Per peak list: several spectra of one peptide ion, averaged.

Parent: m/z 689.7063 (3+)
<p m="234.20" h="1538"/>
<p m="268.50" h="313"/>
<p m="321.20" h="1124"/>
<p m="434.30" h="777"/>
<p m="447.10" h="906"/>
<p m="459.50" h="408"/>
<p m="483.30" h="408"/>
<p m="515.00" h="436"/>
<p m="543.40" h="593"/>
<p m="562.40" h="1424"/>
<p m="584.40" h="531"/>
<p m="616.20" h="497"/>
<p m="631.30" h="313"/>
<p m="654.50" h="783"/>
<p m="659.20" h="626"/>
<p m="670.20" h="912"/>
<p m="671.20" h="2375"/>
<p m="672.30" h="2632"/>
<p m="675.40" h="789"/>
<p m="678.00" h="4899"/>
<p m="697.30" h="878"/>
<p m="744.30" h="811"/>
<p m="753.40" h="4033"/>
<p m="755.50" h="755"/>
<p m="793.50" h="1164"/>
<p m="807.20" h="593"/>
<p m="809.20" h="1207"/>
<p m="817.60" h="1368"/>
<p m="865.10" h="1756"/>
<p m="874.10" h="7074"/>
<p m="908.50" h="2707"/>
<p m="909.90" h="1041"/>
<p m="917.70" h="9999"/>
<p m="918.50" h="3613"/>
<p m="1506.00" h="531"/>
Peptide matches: {"QIGFLTM[Oxidation]TEELLLQISSK": "good, 90%"}
PTMs: oxidation on M7
Calculated mass: 2066.0969 Da
Taxon: Schizosaccharomyces pombe
Marked peaks: 234.20 [y2], 321.20 [y3], 434.30 [y4], 562.40 [y5], 675.40 [y6], 908.50 [b8], 697.30 [b12^2+], 1506.00 [b13], 753.40 [b13^2+], 817.60 [b14^2+], 874.10 [b15^2+], 917.70 [b16^2+], 744.30 [b13-H2O^2+], 865.10 [b15-H2O^2+]

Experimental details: The analysed material came from Schizosaccharomyces pombe. The peptide ions were fragmented by CID. The fragment scans are low resolution (about ±0.5 m/z).